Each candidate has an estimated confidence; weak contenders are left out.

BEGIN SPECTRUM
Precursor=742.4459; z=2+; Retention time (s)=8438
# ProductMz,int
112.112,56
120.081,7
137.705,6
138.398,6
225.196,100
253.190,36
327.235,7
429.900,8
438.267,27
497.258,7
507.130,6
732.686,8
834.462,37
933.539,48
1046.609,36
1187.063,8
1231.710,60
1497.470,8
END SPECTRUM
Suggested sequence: VRPSHRSLLYKK (toss-up, 60%); anything else (toss-up, 40%)
Measured neutral mass: 1482.877 Da
Assigned peaks: 438.267 (y3), 933.539 (b8), 1046.609 (b9)

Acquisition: In terms of species, the sample is from Felis catus. Resource study building a PeptideAtlas of the domestic cat proteome from immortalized feline cell lines, several tissues and serum using DDA proteomics. Tissues come from a single healthy cat, acquired as technical replicate runs; the aim is identification coverage, not comparison between groups. The sample: material: brain tissue; health: healthy. The proteins were cleaved with trypsin. How were the spectra acquired? On Q Exactive HF, using HCD.